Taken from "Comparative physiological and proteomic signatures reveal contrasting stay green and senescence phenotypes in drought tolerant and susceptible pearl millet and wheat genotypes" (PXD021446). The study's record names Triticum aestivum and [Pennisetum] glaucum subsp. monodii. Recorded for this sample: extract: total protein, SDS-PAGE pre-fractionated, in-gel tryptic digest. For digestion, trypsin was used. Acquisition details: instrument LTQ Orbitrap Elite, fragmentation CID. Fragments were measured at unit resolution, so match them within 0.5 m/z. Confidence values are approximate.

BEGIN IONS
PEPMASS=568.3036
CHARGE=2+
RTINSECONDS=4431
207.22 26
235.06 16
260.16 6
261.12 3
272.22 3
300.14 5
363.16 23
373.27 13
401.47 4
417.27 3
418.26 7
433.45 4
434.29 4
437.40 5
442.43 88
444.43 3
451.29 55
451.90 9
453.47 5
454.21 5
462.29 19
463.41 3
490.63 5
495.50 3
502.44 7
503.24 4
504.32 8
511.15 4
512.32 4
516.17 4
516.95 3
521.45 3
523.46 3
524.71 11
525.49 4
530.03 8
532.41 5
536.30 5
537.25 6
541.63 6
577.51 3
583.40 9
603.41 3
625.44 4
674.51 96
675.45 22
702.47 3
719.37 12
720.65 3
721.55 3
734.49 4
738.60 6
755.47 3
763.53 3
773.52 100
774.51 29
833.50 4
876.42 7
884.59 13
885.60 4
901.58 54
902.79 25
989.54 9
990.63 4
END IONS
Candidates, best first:
1. SFQVDGEIIK	confident
Modified residues: none
Molecular formula: C51H82N12O17
Calculated monoisotopic mass: 1134.5921 Da
Precursor error: +0.5 ppm
Intensity explained: 74%
Measured neutral mass: 1134.593 Da
Order not fixed by the main ion series: D5-G6
Labelled peaks: 207.22 is a2; 235.06 is b2; 260.16 is y2; 363.16 is b3; 373.27 is y3; 434.29 is a4; 442.43 is y8-H2O++; 451.29 is y8++; 462.29 is b4; 463.41 is b4 isotope; 502.44 is y4; 524.71 is y9++; 674.51 is y6; 675.45 is y6 isotope; 755.47 is y7-H2O; 773.52 is y7; 774.51 is y7 isotope; 876.42 is b8; 884.59 is y8-NH3; 885.60 is y8-NH3 isotope; 901.58 is y8; 989.54 is b9; 990.63 is b9 isotope